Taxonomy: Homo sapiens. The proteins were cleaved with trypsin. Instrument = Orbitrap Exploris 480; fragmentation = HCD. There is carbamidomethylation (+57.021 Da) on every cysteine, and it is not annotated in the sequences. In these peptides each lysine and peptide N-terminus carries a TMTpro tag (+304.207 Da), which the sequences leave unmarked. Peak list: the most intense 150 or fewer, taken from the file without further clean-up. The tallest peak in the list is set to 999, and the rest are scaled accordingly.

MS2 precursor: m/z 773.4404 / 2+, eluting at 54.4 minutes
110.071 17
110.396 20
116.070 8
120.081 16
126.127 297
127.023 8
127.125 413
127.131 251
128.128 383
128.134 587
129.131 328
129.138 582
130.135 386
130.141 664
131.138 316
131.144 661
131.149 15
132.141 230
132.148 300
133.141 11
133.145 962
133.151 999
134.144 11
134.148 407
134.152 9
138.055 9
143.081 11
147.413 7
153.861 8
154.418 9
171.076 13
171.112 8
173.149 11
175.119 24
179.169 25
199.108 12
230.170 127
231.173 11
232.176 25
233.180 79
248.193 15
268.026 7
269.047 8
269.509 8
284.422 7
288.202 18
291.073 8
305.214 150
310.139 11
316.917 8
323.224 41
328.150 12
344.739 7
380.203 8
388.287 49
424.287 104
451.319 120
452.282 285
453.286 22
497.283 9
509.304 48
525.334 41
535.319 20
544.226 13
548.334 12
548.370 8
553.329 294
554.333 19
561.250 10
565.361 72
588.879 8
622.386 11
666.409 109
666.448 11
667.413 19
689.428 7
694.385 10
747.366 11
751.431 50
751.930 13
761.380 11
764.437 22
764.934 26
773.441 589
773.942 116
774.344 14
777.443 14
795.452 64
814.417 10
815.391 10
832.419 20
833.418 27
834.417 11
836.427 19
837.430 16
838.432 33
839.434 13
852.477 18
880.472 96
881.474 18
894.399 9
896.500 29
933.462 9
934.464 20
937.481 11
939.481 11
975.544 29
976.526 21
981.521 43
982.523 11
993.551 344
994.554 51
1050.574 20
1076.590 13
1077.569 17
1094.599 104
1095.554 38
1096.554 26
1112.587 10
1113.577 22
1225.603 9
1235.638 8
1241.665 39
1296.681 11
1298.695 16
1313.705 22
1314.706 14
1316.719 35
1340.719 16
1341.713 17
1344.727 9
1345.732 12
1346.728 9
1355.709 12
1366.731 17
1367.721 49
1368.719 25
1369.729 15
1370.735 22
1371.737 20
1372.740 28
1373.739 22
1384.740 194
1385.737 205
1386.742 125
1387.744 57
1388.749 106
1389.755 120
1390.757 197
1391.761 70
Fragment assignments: 133.151 (reporter); 133.145 (reporter); 130.141 (reporter); 131.144 (reporter); 773.441 (p^2+); 128.134 (reporter); 129.138 (reporter); 127.125 (reporter); 134.148 (reporter); 130.135 (reporter); 128.128 (reporter); 993.551 (y(6)); 129.131 (reporter); 131.138 (reporter); 132.148 (reporter); 126.127 (reporter); 553.329 (b(2)); 452.282 (b(1)); 127.131 (reporter); 132.141 (reporter); 305.214 (whole tag); 451.319 (y(1)); 773.942 (p^2+ M+1); 666.409 (y(3)); 424.287 (a(1)); 1094.599 (y(7)); 880.472 (b(5)); 565.361 (y(2)); 795.452 (y(4)); 994.554 (y(6) M+1); 751.431 (b(4)); 981.521 (b(6)); 525.334 (a(2)); 1095.554 (b(7)); 896.500 (y(5)); 975.544 (y(6)-H2O); 764.934 (p-NH3^2+); 1096.554 (b(7) M+1); 764.437 (p-H2O^2+); 453.286 (b(1) M+1); 976.526 (y(6)-NH3); 535.319 (b(2)-H2O); 667.413 (y(3) M+1); 554.333 (b(2) M+1); 852.477 (a(5)); 881.474 (b(5) M+1); 120.081 (imm. F); 131.149 (reporter); 777.443 (y(4)-H2O); 1076.590 (y(7)-H2O); 548.334 (y(2)-NH3); 328.150 (int. PTE); 199.108 (int. TP); 622.386 (a(3)); 982.523 (b(6) M+1); 310.139 (int. PTE-H2O); 133.141 (reporter); 134.144 (reporter); 134.152 (reporter); 497.283 (y(6)^2+); 171.112 (int. TP-CO)
Sequence: FTPTETNK
Estimated confidence: 0.99
Competing matches: n/a
PTMs: only the fixed ones; Elemental formula: C57[13C]14H114N12[15N]4O21; Precursor error: -2.1 ppm; Explained intensity: 81%; Cleavages seen: 7 of 7; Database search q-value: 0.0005; From protein: Complement component C9 (C9, P02748)